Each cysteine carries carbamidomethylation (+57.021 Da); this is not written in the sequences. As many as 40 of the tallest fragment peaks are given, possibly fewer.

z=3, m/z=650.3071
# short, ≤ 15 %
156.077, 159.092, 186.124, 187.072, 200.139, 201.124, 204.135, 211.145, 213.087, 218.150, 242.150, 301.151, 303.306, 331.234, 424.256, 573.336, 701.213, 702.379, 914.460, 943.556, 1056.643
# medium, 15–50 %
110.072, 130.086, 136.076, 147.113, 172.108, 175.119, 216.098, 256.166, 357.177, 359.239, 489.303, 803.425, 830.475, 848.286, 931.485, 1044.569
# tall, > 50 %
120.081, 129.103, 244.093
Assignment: CHGCGEFVEGEVVTALGK (90%)
Formula: C82H129N23O28S2 | Calculated mass: 1947.8819 Da | Matched intensity: 33% | Backbone bonds with an ion: 5 of 17 | Precursor neutral mass: 1947.899 Da | Order taken from the database: C1-E6, V8-V13, T14-L16
What each peak is: 110.072 imm(H); 120.081 imm(F); 129.103 y1-H2O; 130.086 y1-NH3; 147.113 y1; 186.124 y2-H2O; 204.135 y2; 242.150 int. ALG; 489.303 y5; 701.213 b6; 848.286 b7

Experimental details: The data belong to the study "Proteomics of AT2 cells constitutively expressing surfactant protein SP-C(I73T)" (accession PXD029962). The sample was obtained from Mus musculus. Recorded for this sample: strain: C57BL/6J; material: isolated lung alveolar type 2 cells; genotype: Sftpc I73T knock-in (I73T/CreERT). For digestion, trypsin was used. Instrument = Q Exactive HF; fragmentation = HCD.